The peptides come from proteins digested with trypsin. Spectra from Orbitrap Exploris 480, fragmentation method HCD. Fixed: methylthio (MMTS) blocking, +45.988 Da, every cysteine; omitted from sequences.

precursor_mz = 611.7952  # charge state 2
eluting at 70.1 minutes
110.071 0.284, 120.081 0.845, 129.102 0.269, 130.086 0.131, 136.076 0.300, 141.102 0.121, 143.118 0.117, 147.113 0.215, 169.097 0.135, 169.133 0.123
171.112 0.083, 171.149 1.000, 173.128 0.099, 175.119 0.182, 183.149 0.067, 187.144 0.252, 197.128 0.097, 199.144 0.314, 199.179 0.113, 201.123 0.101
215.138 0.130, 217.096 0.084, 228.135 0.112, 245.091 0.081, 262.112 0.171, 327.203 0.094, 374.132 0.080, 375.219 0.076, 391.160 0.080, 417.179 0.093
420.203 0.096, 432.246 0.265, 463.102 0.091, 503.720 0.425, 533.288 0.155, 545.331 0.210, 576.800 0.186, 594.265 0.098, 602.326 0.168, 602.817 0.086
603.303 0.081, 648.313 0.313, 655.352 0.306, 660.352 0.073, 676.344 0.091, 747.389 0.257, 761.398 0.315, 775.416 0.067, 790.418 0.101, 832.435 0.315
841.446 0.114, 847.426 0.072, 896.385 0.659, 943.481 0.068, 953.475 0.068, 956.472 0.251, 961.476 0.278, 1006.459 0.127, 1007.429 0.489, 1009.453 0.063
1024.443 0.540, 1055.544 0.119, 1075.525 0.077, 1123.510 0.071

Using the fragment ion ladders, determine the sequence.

From precursor m/z 611.7952 and charge 2+, the neutral mass comes to 1221.576 Da.

Starting from water plus a proton (19.018), the y series reads from the C-terminus:
y1 147.113: +128.095 = K
y ion 432.246: +285.133 = maybe E + R, or V + W; order not shown
y ion 545.331: +113.085 = L/I
y ion 660.352: +115.021 = D
y ion 747.389: +87.037 = S
y ion 896.385: +148.996 = C(+45.99)
y ion 1024.443: +128.058 = Q
y ion 1123.510: +99.067 = V
Final y -> MH+: 99.07 = V

b series read N-terminus first; origin at a proton (1.007):
b2 199.144: +198.137 = possibly V + V
b3 327.203: +128.059 = Q

The steps fix VVQCSDL[285.133]K, where a mass stands for residues that they leave open. Read L as L or I.

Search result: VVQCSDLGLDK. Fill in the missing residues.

- GLD: calculated 285.132, observed 285.133
The whole peptide comes to 1221.573 Da, against 1221.576 measured.

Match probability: 99%
Fragment assignments: 129.102: y1-18; 130.086: y1-17; 147.113: y1; 171.149: a2; 199.144: b2; 327.203: b3; 432.246: y4; 503.720: y9-18^2+; 545.331: y5; 660.352: y6; 747.389: y7; 896.385: y8; 1024.443: y9; 1123.510: y10